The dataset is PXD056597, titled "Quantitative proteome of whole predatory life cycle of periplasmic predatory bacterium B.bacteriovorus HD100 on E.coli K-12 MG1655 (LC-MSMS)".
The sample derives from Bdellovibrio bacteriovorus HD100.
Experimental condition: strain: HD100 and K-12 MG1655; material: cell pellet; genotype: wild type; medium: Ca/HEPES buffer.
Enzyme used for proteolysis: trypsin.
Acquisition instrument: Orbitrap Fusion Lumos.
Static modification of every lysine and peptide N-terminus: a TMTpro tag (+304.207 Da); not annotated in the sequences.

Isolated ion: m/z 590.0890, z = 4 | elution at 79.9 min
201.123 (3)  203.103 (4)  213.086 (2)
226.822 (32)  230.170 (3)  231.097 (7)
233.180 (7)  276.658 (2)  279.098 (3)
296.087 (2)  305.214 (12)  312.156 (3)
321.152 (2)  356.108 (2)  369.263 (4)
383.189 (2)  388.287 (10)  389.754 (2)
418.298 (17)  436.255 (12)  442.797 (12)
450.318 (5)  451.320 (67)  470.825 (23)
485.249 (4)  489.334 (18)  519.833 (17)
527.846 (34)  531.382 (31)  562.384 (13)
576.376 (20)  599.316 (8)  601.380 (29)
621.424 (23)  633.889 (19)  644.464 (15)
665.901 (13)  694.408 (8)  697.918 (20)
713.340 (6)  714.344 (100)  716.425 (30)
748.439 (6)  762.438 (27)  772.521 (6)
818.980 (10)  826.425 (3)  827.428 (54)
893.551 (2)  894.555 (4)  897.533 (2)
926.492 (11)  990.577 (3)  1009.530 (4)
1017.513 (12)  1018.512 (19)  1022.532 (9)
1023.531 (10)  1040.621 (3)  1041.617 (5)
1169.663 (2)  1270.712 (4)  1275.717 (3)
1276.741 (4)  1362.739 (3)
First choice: MYDIVTEFNGKK, 99%
Formula: C89[13C]21H176N18[15N]6O29S
Precursor error: -0.6 ppm
Bonds covered: 10 of 11
Protein match: Probable periplasmic serine endoprotease DegP-like (algY, Q6MJH7)
Protein's organism: Bdellovibrio bacteriovorus
Stretches of unproven order: G10-K11
Explained peaks:
201.12	internal VT
203.10	internal TE-CO
213.09	internal TE-H2O
231.10	internal TE
279.10	internal YD
305.21	intact tag
436.26	b1
451.32	y1
470.83	y3^2+
527.85	y4^2+
599.32	b2
601.38	y5^2+
665.90	y6^2+
714.34	b3
716.43	y7^2+
827.43	b4
926.49	b5
1009.53	b6-H2O